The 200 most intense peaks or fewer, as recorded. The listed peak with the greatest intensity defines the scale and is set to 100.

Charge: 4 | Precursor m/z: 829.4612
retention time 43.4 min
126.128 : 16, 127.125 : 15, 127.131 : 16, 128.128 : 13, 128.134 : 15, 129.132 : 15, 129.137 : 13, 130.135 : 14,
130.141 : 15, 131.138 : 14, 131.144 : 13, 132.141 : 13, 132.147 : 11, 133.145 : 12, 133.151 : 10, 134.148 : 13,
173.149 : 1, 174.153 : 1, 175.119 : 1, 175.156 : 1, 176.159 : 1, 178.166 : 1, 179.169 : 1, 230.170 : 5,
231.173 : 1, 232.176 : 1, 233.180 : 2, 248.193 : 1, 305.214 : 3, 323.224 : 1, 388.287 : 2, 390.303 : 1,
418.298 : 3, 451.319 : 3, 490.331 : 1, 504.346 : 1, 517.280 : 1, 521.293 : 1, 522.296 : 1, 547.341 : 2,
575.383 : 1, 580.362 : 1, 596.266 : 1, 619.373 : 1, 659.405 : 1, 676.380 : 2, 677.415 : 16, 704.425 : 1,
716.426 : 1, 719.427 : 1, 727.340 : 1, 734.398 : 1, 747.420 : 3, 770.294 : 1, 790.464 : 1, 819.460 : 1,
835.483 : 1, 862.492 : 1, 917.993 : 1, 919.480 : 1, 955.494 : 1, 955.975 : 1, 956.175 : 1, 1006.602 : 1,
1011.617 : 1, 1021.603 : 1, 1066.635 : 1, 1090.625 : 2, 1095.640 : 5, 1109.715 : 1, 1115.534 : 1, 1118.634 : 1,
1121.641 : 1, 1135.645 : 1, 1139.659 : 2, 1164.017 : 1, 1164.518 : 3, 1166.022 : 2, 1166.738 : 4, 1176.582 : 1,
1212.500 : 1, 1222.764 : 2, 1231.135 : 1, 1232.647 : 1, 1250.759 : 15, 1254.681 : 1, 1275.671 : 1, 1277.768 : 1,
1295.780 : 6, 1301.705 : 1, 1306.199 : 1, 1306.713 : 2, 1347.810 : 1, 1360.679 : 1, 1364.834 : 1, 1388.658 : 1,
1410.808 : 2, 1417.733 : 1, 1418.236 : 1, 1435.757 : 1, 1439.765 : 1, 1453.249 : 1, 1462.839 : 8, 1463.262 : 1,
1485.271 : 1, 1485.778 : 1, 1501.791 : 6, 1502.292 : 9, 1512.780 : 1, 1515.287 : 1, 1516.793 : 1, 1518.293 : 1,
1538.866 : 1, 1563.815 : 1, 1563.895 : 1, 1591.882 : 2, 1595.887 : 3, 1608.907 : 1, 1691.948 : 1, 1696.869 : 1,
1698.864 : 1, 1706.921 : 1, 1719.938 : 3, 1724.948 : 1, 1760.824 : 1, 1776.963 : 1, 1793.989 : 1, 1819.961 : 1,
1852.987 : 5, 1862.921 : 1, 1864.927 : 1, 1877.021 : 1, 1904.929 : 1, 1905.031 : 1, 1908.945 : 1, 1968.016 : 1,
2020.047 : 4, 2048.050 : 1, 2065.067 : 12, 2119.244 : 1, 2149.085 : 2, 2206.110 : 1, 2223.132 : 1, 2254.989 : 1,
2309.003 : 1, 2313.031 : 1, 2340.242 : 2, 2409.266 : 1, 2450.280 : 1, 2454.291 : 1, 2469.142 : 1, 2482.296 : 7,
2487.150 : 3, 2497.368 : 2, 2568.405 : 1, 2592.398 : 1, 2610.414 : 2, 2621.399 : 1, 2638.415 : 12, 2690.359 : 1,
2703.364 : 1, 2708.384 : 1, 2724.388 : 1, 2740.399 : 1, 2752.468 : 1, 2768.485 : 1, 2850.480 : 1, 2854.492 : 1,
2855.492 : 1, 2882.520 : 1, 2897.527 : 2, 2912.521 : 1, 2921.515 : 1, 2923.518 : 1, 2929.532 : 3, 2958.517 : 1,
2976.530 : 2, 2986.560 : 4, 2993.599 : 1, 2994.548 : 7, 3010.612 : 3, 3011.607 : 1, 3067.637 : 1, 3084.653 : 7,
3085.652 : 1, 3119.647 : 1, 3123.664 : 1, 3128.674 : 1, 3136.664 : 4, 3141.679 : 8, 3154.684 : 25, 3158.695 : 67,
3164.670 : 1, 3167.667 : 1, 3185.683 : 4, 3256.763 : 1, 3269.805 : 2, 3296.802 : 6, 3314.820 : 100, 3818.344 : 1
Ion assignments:
451.319: y1
580.362: y2
677.415: y3
1109.715: y4
1166.738: y5
1295.780: y6
1410.808: y7
1538.866: y8
1595.887: y9
1852.987: y11
1968.016: y12
2065.067: y13
2497.368: y14
2568.405: y15
2768.485: y17
2897.527: y18
418.298: b1
547.341: b2
676.380: b3
747.420: b4
1250.759: b6
1347.810: b7
1462.839: b8
1591.882: b9
1719.938: b10
1776.963: b11
1905.031: b12
2020.047: b13
2149.085: b14
2206.110: b15
2638.415: b16
659.405: y3-H2O
1277.768: y6-H2O
1706.921: y10-NH3
917.993: y11-H2O^2+
2048.050: y13-NH3
2621.399: b16-NH3
390.303: a1
719.427: a4
1222.764: a6
1563.895: a9
1691.948: a10
1877.021: a12
2610.414: a16
3314.820: p
575.383: AAK[+304.2071] internal
619.373: EGK[+304.2071] internal
704.425: EAAK[+304.2071] internal
716.426: AK[+304.2071]PD internal
734.398: DEGK[+304.2071] internal
305.214: cleaved tag
126.128: tag reporter
127.125: tag reporter
127.131: tag reporter
128.128: tag reporter
128.134: tag reporter
129.132: tag reporter
129.137: tag reporter
130.135: tag reporter
130.141: tag reporter
131.138: tag reporter
131.144: tag reporter
132.141: tag reporter
132.147: tag reporter
133.145: tag reporter
133.151: tag reporter
134.148: tag reporter
Leading candidate: [+304.2071]-LEEAAK[+304.2071]PDEQGQDEGK[+304.2071]PEK[+304.2071]
Posterior probability: 0.99
Not ruled out: none
Modified residues: a TMTpro tag on the N-terminus, a TMTpro tag on K6, a TMTpro tag on K16 and a TMTpro tag on K19
Molecular formula: C119[13C]28H240N28[15N]8O48
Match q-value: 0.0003
From protein: Transcription elongation factor A like 3 (Tceal6, M0RBL8)
Taxon: Rattus norvegicus
Order not fixed by the main ion series: none

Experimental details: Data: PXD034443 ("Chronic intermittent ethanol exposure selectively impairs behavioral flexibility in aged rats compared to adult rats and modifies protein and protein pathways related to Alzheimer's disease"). Organism: Rattus norvegicus. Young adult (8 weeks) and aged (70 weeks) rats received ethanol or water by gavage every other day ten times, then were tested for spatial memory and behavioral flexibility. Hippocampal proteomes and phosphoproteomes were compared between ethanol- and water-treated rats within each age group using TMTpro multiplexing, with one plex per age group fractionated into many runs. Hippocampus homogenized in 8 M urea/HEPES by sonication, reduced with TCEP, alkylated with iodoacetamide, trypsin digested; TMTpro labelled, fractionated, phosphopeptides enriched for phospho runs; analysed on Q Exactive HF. Recorded for this sample: material: hippocampus; time: young adult (8 weeks old at start); tmt mix: ethanol gavage and water gavage rats; fraction: 20. Peptides were produced with trypsin as the protease. The data come from Q Exactive HF.